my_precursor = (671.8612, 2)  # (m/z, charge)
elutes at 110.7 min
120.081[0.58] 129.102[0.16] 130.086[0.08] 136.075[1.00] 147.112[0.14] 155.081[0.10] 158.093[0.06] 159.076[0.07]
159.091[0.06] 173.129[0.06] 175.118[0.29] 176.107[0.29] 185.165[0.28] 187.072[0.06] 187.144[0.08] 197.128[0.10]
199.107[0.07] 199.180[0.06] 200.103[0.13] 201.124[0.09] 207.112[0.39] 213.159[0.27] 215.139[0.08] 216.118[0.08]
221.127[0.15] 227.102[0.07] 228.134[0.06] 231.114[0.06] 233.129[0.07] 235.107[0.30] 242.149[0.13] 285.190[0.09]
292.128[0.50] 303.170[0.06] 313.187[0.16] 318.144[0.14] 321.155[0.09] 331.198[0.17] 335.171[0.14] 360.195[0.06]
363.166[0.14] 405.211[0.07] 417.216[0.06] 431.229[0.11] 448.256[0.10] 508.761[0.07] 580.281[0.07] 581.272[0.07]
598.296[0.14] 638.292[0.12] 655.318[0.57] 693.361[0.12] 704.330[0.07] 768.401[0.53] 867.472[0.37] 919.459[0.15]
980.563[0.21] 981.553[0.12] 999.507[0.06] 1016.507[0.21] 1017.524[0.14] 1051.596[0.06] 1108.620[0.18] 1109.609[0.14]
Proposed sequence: YAGALVLGPYYR
Confidence: confident, 99%
Alternative assignments: none close
Modifications: none
Precursor mass error: -0.2 ppm
Backbone bonds with an ion: 8 of 11
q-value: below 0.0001
Organism: Proteus mirabilis
Matched peaks: Y immonium 136.075, y_5 655.318, y_6 768.401, b_3 292.128, a_2 207.112, y_7 867.472, b_2 235.107, y_1 175.118, int(LV-CO) 185.165, int(LV) 213.159, y_8 980.563, y_10 1108.620, int(AGAL) 313.187, b_4 363.166, a_4 335.171, int(GPY) 318.144, y_4 598.296, int(AGA) 200.103, int(GAL) 242.149, y_5-NH3 638.292, int(LGPY) 431.229, int(GP) 155.081, y_2-NH3 321.155, y_4-NH3 581.272, y_1-NH3 158.093, y_9 1051.596

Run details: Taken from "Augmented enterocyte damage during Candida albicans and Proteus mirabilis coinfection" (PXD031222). Species listed for the study: Candida albicans and Proteus mirabilis HI4320. Proteins were proteolysed with trypsin. What were the spectra measured on? Q Exactive HF.